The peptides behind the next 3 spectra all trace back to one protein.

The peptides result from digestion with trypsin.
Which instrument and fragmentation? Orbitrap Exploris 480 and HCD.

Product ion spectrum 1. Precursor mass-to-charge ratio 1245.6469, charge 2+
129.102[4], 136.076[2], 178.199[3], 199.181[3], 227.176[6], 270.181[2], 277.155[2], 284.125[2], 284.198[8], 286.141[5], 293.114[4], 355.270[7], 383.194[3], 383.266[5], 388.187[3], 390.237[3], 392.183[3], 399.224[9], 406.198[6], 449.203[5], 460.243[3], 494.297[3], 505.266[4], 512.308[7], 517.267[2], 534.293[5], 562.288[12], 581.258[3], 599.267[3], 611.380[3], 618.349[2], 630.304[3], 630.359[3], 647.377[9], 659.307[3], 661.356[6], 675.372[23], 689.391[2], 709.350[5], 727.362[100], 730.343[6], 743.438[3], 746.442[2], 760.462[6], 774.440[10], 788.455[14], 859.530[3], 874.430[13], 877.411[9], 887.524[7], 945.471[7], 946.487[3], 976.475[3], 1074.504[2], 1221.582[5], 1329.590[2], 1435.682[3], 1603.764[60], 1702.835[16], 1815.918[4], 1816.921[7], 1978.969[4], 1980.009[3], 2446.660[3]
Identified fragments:
630.304,y5
727.362,y6 +P
874.430,y7 +F
945.471,y8 +A
1074.504,y9 +E
1221.582,y10 +F
1435.682,y12 +DV
1603.764,y14 +PA
1702.835,y15 +V
1815.918,y16 +I
1978.969,y17 +Y
227.176,b2 +LL
284.198,b3 +G
383.266,b4 +V
512.308,b5 +E
675.372,b6 +Y
788.455,b7 +I
887.524,b8 +V
129.102,y1-H2O
709.350,y6-H2O
494.297,b5-H2O
199.181,a2
355.270,a4
647.377,a6
760.462,a7
859.530,a8
270.181,int. LGV
277.155,int. YI
284.125,int. PAD
286.141,int. GVE
293.114,int. EY
383.194,int. VPAD
388.187,int. EYI-H2O
392.183,int. VEY
399.224,int. LGVE
406.198,int. EYI
449.203,int. GVEY
505.266,int. VEYI
581.258,int. PPEEQ
659.307,int. PADVFE
136.076,imm. Y
1816.921,y16 M+1
Putative peptide: LLGVEYIVPADVFEAFPPEEQK - 99%

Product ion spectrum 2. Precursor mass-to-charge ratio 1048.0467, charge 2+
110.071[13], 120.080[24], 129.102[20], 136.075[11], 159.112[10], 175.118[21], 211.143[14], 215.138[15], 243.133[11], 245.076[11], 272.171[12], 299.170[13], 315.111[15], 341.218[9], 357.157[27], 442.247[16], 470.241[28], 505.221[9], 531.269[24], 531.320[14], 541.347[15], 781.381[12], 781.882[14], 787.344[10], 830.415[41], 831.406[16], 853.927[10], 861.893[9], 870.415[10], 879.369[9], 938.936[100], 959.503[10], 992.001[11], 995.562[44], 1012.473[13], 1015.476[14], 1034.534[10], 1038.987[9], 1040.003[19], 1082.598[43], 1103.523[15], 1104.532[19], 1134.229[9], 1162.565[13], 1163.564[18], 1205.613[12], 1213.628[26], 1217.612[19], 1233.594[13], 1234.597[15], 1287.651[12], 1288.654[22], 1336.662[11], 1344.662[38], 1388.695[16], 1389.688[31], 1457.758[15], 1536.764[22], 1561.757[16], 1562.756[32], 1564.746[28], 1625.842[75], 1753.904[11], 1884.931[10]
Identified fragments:
175.118,y1 +R
541.347,y5
995.562,y10
1082.598,y11 +S
1213.628,y12 +M
1344.662,y13 +M
1457.758,y14 +L
1625.842,y16 +PA
1753.904,y18 +GA
1884.931,y19 +M
211.143,b2 +LP
470.241,b5 +MGA
442.247,a5
357.157,int. PMGA
Putative peptide: LPMGAPALMMSPQAASPGLVR - 99%

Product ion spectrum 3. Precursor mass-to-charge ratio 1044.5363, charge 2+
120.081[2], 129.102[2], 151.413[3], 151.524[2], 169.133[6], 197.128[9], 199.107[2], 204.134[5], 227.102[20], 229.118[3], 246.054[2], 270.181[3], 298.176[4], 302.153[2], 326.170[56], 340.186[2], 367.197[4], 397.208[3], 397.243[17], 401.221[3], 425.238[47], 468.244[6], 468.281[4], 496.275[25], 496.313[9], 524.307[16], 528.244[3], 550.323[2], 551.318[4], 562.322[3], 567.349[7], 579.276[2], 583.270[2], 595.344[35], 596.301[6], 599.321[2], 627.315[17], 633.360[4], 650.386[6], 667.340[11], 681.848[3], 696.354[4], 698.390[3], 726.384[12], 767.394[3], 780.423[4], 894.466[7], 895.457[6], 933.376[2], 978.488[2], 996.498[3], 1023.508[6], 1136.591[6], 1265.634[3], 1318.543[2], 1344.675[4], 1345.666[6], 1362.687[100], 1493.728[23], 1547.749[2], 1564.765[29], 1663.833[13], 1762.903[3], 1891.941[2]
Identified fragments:
204.134,y2 +GK
367.197,y3 +Y
468.244,y4 +T
596.301,y5 +Q
667.340,y6 +A
780.423,y7 +L
894.466,y8 +N
1023.508,y9 +E
1136.591,y10 +L
1265.634,y11 +E
1362.687,y12 +P
681.848,y12 2+
1493.728,y13 +M
1564.765,y14 +A
1663.833,y15 +V
1762.903,y16 +V
1891.941,y17 +E
197.128,b2 +VP
326.170,b3 +E
425.238,b4 +V
524.307,b5 +V
595.344,b6 +A
726.384,b7 +M
129.102,y1-H2O
579.276,y5-NH3
1344.675,y12-H2O
1345.666,y12-NH3
1547.749,y14-NH3
169.133,a2
298.176,a3
397.243,a4
496.313,a5
567.349,a6
698.390,a7
199.107,int. PE-CO
227.102,int. PE
229.118,int. EV
270.181,int. VVA
302.153,int. VAM
340.186,int. PEL
401.221,int. VVAM
496.275,int. PEVVA
583.270,int. PELEN
627.315,int. PEVVAM
696.354,int. PELENL
Putative peptide: VPEVVAMPELENLAQTYGK - 99%

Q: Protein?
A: Uncharacterized protein (LOC100305847, C6SWV3, Glycine max).

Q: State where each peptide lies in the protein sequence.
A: LLGVEYIVPADVFEAFPPEEQK (93-114), VPEVVAMPELENLAQTYGK (133-151), LPMGAPALMMSPQAASPGLVR (164-184).

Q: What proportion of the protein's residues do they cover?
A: 62 of the 245 residues, or 25%.